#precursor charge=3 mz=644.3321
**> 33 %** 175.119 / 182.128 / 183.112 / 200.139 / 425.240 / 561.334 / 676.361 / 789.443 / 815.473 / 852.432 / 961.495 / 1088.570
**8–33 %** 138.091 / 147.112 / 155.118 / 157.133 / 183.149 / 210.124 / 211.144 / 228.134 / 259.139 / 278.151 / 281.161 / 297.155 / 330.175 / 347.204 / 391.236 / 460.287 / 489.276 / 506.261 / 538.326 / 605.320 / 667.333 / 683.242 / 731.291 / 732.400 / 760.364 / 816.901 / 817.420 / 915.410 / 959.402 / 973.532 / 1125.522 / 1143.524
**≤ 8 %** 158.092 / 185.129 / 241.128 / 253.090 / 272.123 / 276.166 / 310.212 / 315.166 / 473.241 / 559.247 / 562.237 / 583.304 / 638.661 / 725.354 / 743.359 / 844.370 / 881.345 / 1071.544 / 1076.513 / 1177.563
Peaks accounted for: 175.119 (y_1); 276.166 (y_2); 347.204 (y_3); 460.287 (y_4); 561.334 (y_5); 676.361 (y_6); 789.443 (y_7); 961.495 (y_9); 1076.513 (y_10); 1177.563 (y_11); 667.333 (y_12++); 760.364 (y_14++); 816.901 (y_15++); 852.432 (y_16++); 228.134 (b_2); 158.092 (y_1-NH3); 259.139 (y_2-NH3); 330.175 (y_3-NH3); 210.124 (b_2-H2O); 281.161 (b_3-H2O); 1125.522 (b_11-NH3); 200.139 (a_2); 638.661 (precursor-NH3+++); 157.133 (int. AL-CO); 185.129 (int. AL)
Candidate: QVALADRTDGDIDTLATR (0.99)
Mods: none; Monoisotopic mass: 1929.9756 Da; Explained intensity: 46%; Bond coverage: 14 of 17; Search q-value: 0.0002; Residues the ladder does not order: Q1-V2, A5-D6, G10-D11
Probable co-eluting peptide: AKDGTPLVDIMK, 2+, precursor 644.35. Ions: 147.112 (y_1); 278.151 (y_2); 315.166 (b_3); 391.236 (y_3); 506.261 (y_4); 815.473 (y_7); 973.532 (y_9); 1088.570 (y_10)

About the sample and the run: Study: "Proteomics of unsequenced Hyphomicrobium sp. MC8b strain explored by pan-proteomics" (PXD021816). The biological material was derived from Hyphomicrobium sp. MC8b. The sample: strain: MC8b; material: cells; medium: mineral minimal medium; time: exponential phase; genome: PRJEB40967. Digest: trypsin. Tandem mass spectra were obtained on Q Exactive HF.